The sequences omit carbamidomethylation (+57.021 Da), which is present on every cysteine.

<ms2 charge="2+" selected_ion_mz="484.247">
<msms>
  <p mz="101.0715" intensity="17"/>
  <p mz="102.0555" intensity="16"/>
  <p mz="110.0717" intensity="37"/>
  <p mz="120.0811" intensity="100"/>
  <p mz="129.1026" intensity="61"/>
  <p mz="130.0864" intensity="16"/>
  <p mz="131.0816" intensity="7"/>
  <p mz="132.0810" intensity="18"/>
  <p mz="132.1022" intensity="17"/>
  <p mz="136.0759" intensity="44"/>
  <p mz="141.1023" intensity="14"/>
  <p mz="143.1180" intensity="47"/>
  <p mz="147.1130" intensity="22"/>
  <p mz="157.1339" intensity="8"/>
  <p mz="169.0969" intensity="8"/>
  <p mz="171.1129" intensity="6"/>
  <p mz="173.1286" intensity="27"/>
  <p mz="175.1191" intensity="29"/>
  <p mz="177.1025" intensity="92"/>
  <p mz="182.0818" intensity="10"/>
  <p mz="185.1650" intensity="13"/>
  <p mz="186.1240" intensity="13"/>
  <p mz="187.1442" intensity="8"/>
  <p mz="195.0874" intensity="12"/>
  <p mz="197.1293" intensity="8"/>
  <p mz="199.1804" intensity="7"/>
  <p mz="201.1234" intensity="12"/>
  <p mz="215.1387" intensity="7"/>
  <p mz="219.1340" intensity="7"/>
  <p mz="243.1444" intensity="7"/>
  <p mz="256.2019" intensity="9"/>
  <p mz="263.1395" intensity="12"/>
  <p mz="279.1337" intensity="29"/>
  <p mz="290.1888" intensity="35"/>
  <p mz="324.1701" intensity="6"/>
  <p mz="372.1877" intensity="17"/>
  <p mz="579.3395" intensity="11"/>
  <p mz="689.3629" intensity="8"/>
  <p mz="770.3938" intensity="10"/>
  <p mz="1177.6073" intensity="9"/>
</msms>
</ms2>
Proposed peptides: no peptide assigned
Neutral mass: 966.479 Da

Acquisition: The specimen is from Mus musculus. Experimental condition: strain: NOD; material: pancreatic islets. Protein digestion was performed with trypsin. The instrument used was timsTOF. Multiply charged fragments may be listed at their singly charged m/z, since the data were charge-deconvoluted.